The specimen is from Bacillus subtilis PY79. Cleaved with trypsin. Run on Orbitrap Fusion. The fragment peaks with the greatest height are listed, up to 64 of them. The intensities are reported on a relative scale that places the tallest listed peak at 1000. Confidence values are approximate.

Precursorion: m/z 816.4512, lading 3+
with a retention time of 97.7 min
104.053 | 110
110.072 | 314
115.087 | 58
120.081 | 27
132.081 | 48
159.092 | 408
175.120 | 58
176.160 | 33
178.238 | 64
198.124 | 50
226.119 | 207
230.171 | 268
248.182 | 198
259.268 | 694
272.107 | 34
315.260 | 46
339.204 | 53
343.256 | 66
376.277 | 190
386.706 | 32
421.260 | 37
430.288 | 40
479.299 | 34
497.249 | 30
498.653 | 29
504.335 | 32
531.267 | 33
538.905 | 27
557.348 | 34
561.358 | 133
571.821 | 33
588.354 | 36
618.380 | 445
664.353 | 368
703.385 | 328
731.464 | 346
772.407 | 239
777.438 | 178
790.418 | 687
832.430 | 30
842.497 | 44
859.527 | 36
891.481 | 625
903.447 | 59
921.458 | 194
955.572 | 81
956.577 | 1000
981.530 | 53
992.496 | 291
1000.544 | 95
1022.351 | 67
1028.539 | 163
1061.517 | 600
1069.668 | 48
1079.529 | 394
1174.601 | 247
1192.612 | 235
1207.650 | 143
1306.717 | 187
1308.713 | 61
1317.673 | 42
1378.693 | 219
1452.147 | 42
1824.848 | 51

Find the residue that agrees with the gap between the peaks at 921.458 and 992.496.
The separation is 71.038, consistent with alanine (A) at residue mass 71.037.

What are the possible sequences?
(tmt)-ISSADSMASLWIPQLGGQK(tmt)
Reliability: 99%
Could also be: none

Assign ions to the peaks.
376.277 [y1+]; 504.335 [y2+]; 561.358 [y3+]; 618.380 [y4+]; 731.464 [y5+]; 859.527 [y6+]; 956.577 [y7+]; 1069.668 [y8+]; 343.256 [b1+]; 430.288 [b2+]; 588.354 [b4+]; 703.385 [b5+]; 790.418 [b6+]; 921.458 [b7+]; 992.496 [b8+]; 1079.529 [b9+]; 1192.612 [b10+]; 1378.693 [b11+]; 842.497 [y6-NH3+]; 772.407 [b6-H2O+]; 903.447 [b7-H2O+]; 1061.517 [b9-H2O+]; 1174.601 [b10-H2O+]; 315.260 [a1+]; 198.124 [int PQ-CO]; 226.119 [int PQ]; 339.204 [int IPQ]; 104.053 [imm. M]; 159.092 [imm. W]; 230.171 [intact tag]

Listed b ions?
b1, b2, b4, b5, b6, b7, b8, b9, b10 and b11.

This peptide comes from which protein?
Quinol oxidase subunit 2 (qoxA, P34957), residues 169 to 187.